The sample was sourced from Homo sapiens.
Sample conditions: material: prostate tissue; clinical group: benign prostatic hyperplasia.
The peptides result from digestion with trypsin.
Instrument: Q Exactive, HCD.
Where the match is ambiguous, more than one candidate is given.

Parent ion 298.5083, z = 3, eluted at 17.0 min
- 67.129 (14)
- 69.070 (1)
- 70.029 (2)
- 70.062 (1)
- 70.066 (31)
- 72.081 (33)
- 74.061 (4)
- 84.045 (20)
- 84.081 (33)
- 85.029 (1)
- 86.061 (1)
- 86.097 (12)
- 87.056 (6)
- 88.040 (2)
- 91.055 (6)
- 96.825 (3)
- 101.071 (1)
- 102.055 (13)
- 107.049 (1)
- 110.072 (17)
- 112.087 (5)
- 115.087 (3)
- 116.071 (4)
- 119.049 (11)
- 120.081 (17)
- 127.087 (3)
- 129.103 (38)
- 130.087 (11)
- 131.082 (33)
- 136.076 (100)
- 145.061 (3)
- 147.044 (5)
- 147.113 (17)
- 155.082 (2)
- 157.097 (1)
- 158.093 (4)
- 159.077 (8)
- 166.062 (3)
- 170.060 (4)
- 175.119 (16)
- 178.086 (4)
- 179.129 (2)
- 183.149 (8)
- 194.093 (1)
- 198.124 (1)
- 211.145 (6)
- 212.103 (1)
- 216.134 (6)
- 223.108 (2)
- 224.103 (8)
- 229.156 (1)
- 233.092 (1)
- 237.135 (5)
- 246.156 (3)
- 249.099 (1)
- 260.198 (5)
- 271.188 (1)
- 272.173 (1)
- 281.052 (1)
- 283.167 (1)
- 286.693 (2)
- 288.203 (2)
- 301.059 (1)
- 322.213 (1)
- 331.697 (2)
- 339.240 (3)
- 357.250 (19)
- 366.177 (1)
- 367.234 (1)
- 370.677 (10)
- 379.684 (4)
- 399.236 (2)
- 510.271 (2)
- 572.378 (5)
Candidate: YSASKPLK
Confidence: 0.98
Theoretical neutral mass: 892.5018 Da
Share of listed intensity explained: 47%
Protein: Adenosylhomocysteinase (AHCY, P23526)
Residues: 39-46
Taxon: Homo sapiens
Fragment assignments: 70.07 is P immonium, 74.06 is y1++, 84.08 is K-NH3 immonium, 86.10 is L/I immonium, 129.10 is y1-H2O+, 130.09 is y1-NH3+, 136.08 is Y immonium, 147.11 is y1+, 179.13 is y3++, 223.11 is a2+, 233.09 is b2-H2O+, 260.20 is y2+, 286.69 is y5++, 322.21 is y6++, 339.24 is y3-H2O+, 357.25 is y3+, 572.38 is y5+